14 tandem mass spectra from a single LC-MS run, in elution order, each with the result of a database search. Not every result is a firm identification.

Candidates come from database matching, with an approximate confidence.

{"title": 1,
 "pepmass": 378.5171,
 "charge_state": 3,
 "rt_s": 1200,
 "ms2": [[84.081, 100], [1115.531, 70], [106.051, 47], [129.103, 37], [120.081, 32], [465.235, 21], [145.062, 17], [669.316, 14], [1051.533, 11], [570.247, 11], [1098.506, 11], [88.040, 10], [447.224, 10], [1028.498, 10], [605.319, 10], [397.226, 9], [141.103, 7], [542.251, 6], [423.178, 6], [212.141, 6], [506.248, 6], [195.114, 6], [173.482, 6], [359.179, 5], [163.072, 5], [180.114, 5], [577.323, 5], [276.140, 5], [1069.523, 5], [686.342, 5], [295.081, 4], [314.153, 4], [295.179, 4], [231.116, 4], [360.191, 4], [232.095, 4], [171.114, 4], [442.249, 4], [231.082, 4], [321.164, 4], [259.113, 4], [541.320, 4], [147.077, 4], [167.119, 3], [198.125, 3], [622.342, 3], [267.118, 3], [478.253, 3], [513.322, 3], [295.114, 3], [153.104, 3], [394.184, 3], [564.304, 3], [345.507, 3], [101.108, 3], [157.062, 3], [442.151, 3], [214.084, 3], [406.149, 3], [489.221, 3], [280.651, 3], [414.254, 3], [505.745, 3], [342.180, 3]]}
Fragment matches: -
Top candidate: unidentified

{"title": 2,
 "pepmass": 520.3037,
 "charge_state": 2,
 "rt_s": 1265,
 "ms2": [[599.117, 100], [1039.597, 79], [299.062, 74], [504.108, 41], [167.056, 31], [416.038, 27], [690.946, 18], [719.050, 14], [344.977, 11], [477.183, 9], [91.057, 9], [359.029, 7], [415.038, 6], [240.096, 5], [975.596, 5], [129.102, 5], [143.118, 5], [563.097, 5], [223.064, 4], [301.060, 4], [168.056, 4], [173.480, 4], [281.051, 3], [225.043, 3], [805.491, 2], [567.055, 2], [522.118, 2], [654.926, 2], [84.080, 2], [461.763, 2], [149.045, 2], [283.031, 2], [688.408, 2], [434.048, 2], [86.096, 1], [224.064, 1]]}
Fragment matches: -
Top candidate: no confident match

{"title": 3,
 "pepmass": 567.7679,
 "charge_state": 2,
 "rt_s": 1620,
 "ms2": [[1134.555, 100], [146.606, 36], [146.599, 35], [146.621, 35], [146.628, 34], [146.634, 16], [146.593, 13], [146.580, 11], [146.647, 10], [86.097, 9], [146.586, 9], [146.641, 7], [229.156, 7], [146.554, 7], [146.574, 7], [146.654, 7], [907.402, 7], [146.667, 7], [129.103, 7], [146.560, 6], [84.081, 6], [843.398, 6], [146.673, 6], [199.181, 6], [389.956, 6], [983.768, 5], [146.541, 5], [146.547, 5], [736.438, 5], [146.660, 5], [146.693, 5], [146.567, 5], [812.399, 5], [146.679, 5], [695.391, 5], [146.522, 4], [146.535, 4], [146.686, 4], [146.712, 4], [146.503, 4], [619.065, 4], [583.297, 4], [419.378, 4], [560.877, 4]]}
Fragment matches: -
Top candidate: no confident match

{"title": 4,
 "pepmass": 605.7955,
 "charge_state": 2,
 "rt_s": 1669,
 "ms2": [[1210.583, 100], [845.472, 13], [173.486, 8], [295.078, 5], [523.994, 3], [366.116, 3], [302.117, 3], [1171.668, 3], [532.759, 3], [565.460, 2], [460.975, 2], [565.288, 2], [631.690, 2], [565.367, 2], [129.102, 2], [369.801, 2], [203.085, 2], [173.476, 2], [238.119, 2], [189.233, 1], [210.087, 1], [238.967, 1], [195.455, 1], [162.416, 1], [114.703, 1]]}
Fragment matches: -
Top candidate: not identified

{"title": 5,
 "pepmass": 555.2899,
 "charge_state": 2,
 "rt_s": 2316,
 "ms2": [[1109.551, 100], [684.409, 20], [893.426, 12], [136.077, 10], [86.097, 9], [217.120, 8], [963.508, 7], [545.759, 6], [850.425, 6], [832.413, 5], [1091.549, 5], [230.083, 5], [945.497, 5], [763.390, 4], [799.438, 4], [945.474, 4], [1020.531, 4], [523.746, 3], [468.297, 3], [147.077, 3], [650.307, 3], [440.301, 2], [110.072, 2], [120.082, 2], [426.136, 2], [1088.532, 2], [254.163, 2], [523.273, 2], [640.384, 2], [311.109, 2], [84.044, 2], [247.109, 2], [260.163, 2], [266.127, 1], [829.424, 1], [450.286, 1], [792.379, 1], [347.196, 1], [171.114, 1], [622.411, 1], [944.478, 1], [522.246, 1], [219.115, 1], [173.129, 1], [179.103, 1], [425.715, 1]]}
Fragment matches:
147.077  y2
260.163  y3
347.196  y4
522.246  b5
650.307  b6
763.390  b7
850.425  b8
425.715  b8++
963.508  b9
1020.531  b10
832.413  b8-H2O
945.497  b9-H2O
84.044  Q-NH3 immonium
86.097  L/I immonium
110.072  H immonium
Top candidate: GQHQAQLSLGA, 99%
PTMs: none; Calculated monoisotopic mass: 1108.5625 Da
Further peaks fit a co-eluting peptide: YM(+15.99)DPRITPT, charge 2, m/z 555.27; its peaks: y2 217.120, b2 311.109, b3 426.136, y6 684.409, b6 792.379, y7 799.438, b7 893.426

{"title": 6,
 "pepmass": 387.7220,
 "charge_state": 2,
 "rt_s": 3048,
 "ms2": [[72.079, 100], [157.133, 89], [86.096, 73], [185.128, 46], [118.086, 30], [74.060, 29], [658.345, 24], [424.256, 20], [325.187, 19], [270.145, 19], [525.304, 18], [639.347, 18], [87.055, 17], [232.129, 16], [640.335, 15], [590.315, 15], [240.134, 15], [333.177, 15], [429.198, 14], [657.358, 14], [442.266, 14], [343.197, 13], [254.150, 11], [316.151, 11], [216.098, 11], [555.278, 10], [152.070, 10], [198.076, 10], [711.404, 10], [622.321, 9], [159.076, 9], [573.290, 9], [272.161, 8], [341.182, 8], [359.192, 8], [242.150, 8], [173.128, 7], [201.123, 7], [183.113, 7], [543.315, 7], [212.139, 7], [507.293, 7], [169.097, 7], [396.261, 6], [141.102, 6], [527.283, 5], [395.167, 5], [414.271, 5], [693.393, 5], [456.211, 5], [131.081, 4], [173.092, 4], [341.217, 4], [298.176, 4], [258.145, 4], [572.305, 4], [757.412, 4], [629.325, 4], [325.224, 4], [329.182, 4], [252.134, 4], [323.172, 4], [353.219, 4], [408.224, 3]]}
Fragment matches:
118.086  y1
232.129  y2
333.177  y3
590.315  y6
185.128  b2
242.150  b3
343.197  b4
442.266  b5
543.315  b6
657.358  b7
316.151  y3-NH3
572.305  y6-H2O
573.290  y6-NH3
325.187  b4-H2O
424.256  b5-H2O
525.304  b6-H2O
639.347  b7-H2O
640.335  b7-NH3
157.133  a2
414.271  a5
131.081  int GT-CO
159.076  int GT
173.128  int TV-CO
183.113  int TV-H2O
201.123  int TV
216.098  int TN
240.134  int GTV-H2O
254.150  int LGT-H2O
258.145  int GTV
272.161  int LGT
359.192  int GTVT
72.079  V immonium
74.060  T immonium
86.096  L/I immonium
87.055  N immonium
Top candidate: ALGTVTNV, 95%
PTMs: none; Calculated monoisotopic mass: 773.4283 Da

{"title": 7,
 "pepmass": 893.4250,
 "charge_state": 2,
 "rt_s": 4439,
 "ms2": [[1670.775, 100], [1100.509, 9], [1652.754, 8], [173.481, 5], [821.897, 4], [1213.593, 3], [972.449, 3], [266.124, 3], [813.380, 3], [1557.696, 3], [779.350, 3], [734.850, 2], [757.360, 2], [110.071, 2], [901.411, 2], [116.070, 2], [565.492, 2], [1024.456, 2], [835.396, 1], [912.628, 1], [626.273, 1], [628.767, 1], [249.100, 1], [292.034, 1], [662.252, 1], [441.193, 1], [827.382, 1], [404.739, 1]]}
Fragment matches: -
Top candidate: no peptide assigned

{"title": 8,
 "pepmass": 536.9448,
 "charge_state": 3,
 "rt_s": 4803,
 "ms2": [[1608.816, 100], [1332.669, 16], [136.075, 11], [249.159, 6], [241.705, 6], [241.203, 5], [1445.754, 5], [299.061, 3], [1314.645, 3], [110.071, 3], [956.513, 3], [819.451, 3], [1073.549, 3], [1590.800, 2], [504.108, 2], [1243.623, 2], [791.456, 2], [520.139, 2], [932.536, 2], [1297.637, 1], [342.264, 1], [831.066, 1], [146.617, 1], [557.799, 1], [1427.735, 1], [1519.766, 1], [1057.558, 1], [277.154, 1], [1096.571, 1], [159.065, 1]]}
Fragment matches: -
Top candidate: unknown

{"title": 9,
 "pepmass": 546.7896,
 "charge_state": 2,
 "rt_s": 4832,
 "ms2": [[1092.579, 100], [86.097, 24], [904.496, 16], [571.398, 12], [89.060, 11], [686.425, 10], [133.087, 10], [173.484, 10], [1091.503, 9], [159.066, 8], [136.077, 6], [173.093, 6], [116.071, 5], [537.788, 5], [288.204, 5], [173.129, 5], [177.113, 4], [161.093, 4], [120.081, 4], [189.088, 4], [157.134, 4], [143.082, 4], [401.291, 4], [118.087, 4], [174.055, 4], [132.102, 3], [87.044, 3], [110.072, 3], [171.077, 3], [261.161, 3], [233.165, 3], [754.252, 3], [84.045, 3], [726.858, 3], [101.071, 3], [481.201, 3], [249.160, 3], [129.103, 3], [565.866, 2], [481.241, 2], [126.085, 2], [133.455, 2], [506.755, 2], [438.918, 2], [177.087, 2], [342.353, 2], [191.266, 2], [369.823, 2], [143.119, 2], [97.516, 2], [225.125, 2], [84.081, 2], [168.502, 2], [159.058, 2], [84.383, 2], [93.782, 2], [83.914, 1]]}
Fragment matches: -
Top candidate: not identified

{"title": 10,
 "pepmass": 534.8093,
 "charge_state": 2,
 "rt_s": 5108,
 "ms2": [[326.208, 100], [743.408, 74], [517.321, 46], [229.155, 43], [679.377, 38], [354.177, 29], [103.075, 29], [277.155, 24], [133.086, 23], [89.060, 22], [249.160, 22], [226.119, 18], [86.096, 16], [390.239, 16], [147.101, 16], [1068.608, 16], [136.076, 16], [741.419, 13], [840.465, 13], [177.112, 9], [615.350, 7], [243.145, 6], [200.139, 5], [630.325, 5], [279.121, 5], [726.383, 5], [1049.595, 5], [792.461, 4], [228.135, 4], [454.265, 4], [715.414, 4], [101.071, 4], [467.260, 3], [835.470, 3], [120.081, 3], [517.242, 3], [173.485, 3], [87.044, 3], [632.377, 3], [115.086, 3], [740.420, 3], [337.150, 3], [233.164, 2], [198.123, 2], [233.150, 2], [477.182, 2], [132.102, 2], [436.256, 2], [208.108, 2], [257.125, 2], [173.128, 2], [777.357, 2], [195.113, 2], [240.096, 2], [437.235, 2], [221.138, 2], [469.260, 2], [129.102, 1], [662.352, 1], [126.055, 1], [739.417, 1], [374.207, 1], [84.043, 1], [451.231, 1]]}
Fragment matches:
132.102  y1
229.155  y2
326.208  y3
454.265  y4
615.350  b6
743.408  b7
840.465  b8
436.256  y4-H2O
437.235  y4-NH3
726.383  b7-NH3
715.414  a7
1068.608  parent
374.207  int IPY
86.096  L/I immonium
101.071  Q immonium
136.076  Y immonium
Top candidate: LGIPYAQPPL, 90%
PTMs: none; Calculated monoisotopic mass: 1067.6015 Da

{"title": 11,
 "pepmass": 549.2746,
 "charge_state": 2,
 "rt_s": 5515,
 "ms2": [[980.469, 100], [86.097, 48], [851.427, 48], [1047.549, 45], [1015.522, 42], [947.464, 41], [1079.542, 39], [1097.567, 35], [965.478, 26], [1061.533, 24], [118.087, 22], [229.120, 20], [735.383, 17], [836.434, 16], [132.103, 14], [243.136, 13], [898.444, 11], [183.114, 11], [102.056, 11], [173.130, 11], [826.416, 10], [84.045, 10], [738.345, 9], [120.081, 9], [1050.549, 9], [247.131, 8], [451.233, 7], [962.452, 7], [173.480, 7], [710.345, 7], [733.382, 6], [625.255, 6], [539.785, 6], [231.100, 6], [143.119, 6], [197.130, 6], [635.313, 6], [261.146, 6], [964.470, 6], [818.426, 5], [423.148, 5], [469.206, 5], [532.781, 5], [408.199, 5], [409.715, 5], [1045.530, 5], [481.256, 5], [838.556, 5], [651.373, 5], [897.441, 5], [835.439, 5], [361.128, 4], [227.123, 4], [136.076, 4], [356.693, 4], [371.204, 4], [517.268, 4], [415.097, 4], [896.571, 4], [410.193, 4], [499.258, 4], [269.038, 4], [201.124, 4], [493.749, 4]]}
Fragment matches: -
Top candidate: not identified

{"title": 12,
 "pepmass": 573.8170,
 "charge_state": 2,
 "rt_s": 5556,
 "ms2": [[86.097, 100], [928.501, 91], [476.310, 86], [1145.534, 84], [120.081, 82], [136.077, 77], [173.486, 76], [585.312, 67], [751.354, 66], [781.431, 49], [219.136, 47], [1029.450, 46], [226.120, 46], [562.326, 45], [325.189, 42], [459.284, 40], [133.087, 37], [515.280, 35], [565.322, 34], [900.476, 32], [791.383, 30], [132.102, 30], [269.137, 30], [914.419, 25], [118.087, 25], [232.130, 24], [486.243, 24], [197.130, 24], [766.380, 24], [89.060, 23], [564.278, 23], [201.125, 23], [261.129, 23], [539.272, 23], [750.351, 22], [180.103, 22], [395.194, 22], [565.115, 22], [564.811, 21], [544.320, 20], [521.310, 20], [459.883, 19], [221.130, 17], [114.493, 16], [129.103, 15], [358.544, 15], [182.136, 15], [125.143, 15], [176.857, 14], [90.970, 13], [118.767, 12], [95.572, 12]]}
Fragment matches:
118.087  y1
219.136  y2
562.326  y5
261.129  b2
486.243  b4
585.312  b5
781.431  b7
928.501  b8
201.125  y2-H2O
544.320  y5-H2O
197.130  b2-CH4SO
521.310  b5-CH4SO
564.811  parent-H2O++
325.189  int PQV
86.097  L/I immonium
120.081  F immonium
Top candidate: IM(+15.99)PQVPVFTV, 95%
PTMs: oxidation on M2; Calculated monoisotopic mass: 1145.6155 Da

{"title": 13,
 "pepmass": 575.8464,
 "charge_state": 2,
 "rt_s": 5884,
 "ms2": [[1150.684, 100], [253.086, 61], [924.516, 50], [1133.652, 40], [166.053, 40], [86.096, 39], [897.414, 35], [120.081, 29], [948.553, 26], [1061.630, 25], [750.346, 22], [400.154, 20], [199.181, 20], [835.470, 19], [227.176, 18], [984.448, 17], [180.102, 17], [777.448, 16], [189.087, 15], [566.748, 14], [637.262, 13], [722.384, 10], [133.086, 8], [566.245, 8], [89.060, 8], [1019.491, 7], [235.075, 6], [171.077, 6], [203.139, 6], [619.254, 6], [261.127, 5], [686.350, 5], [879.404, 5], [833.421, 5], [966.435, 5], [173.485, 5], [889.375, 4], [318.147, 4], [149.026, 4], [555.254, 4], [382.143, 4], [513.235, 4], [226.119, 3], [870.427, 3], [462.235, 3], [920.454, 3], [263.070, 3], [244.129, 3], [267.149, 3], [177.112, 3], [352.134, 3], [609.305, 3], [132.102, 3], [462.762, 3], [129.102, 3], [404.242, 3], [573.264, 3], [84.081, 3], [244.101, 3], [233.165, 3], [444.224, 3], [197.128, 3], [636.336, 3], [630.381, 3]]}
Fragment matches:
203.139  y2
630.381  y6
777.448  y7
924.516  y8
462.762  y8++
227.176  b2
636.336  b5
835.470  b7
948.553  b8
1061.630  b9
199.181  a2
1150.684  parent
462.235  int FDKA
84.081  K-NH3 immonium
86.096  L/I immonium
120.081  F immonium
Top candidate: ILFFDKALLA, 95%
PTMs: none; Calculated monoisotopic mass: 1149.6798 Da

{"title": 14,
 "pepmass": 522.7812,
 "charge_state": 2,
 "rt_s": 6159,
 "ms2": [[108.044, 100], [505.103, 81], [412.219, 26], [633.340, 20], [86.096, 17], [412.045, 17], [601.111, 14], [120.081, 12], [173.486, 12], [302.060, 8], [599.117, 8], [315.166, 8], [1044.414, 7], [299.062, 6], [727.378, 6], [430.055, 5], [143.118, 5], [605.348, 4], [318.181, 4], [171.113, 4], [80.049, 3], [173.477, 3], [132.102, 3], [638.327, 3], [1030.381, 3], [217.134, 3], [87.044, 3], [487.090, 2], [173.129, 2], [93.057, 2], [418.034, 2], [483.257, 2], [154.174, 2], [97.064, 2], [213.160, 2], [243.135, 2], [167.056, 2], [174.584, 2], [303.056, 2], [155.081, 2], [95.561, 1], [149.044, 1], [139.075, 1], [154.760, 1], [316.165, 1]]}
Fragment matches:
315.166  y4
412.219  y5
483.257  y6
727.378  y8
171.113  b2
318.181  b3
633.340  b6
143.118  a2
605.348  a6
316.165  int PFA
86.096  L/I immonium
120.081  F immonium
Top candidate: GIFPFAPPGAA, 95%
PTMs: none; Calculated monoisotopic mass: 1043.5440 Da

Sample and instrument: The biological material was derived from Homo sapiens. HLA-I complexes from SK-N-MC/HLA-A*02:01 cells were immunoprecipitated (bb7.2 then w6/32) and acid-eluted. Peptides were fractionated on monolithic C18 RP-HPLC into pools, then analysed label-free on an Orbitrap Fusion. Sample conditions: run type: fraction series; strain: SK-N-MC expressing HLA-A*02:01; material: cells; health: Ewing sarcoma; treatment: untreated; extract: HLA class I peptides (bb7.2 immunoprecipitation); fraction: 4. Enzyme field: none; sample not digested. These spectra were measured on Orbitrap Fusion.